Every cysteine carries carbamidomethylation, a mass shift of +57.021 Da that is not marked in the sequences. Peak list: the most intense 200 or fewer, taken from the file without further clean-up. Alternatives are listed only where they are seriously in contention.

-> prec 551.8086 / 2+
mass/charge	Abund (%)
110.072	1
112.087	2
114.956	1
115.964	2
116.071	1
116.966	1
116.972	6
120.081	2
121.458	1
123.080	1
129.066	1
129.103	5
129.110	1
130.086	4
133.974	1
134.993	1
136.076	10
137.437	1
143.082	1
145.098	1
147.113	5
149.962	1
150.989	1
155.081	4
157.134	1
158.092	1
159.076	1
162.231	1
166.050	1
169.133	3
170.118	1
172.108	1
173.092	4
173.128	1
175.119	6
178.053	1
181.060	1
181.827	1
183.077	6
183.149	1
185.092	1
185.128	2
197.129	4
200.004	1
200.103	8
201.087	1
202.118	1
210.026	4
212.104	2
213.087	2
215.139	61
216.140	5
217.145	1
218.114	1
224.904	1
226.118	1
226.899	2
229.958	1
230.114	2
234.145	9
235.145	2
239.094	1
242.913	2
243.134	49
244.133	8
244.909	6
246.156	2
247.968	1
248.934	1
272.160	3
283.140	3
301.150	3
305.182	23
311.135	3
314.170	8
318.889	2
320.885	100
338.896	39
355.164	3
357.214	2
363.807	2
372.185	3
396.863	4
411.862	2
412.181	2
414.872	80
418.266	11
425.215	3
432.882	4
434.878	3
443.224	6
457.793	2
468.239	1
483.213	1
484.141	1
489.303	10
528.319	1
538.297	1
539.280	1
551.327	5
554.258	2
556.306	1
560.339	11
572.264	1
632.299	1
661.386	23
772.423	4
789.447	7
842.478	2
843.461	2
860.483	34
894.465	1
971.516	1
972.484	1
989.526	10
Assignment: IEAQTAAIASK, very high
Calculated monoisotopic mass: 1101.6030 Da
Intensity explained: 48%
Bonds covered: 10 of 10
Observed mass: 1101.603 Da
Order taken from the database: none
Explained peaks:
* 129.103 = y1-18
* 130.086 = y1-17
* 143.082 = internal-AA
* 145.098 = internal-TA-28
* 147.113 = y1
* 155.081 = internal-TA-18
* 157.134 = internal-AI-28
* 159.076 = internal-AS
* 172.108 = internal-AQ-28
* 173.092 = internal-TA
* 183.077 = internal-EA-18
* 185.128 = internal-AI
* 200.103 = internal-AQ
* 201.087 = internal-EA
* 202.118 = internal-QT-28
* 212.104 = internal-QT-18
* 215.139 = a2
* 216.140 = a2 13C
* 217.145 = a2 13C2
* 230.114 = internal-QT
* 234.145 = y2
* 243.134 = b2
* 272.160 = y6-17^2
* 283.140 = internal-AQT-18
* 301.150 = internal-AQT
* 305.182 = y3
* 314.170 = b3
* 357.214 = internal-TAAI
* 372.185 = internal-AQTA
* 418.266 = y4
* 489.303 = y5
* 560.339 = y6
* 661.386 = y7
* 772.423 = y8-17
* 789.447 = y8
* 842.478 = y9-18
* 843.461 = y9-17
* 860.483 = y9
* 971.516 = y10-18
* 989.526 = y10

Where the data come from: The sample analysed here came from Synechococcus elongatus PCC 7942 = FACHB-805. Experimental condition: strain: PCC 7942; material: cells; genotype: sucrose export strain (CscB-SPS); extract: streptavidin-enriched biotinylated proteins; comparison: ManS-APEX2 bait versus parent strain without fusion. Peptides were generated by digestion with trypsin. Measurements were performed with Q Exactive as the instrument. Multiply charged fragments may be listed at their singly charged m/z, since the data were charge-deconvoluted.